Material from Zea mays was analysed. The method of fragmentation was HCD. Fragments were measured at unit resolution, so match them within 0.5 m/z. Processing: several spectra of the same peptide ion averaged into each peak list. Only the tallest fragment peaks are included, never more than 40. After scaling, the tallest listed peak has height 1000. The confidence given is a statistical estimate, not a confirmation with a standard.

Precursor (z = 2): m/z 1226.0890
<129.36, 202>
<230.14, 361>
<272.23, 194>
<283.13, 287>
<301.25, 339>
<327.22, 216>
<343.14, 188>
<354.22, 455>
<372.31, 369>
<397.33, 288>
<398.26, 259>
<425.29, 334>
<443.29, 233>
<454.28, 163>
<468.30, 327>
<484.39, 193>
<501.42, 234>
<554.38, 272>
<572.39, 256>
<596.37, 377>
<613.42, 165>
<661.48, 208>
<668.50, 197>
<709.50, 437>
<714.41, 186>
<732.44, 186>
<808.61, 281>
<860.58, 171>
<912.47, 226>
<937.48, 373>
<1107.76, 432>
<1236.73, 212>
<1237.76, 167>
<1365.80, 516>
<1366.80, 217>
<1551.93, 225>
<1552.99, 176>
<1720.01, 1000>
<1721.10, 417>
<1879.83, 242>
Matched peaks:
397.33	y3
468.30	y4
596.37	y5
709.50	y6
808.61	y7
937.48	y8
1107.76	y10
1236.73	y11
1365.80	y12
1551.93	y14
1720.01	y16
860.58	y16^2
1879.83	y17
230.14	b3
301.25	b4
372.31	b5
443.29	b6
572.39	b7
732.44	b8
283.13	b4-H2O
354.22	b5-H2O
425.29	b6-H2O
554.38	b7-H2O
714.41	b8-H2O
1237.76	y11 isotope
1366.80	y12 isotope
1552.99	y14 isotope
1721.10	y16 isotope
Interpretation: SAAAAAEC[Carbamidomethyl]PASVEEGIEVLQAYSK
Chance of being right: 99%
Mods: carbamidomethylation on C8 | Calculated mass: 2450.1635 Da | Intensity explained: 79% | Backbone bonds with an ion: 16 of 23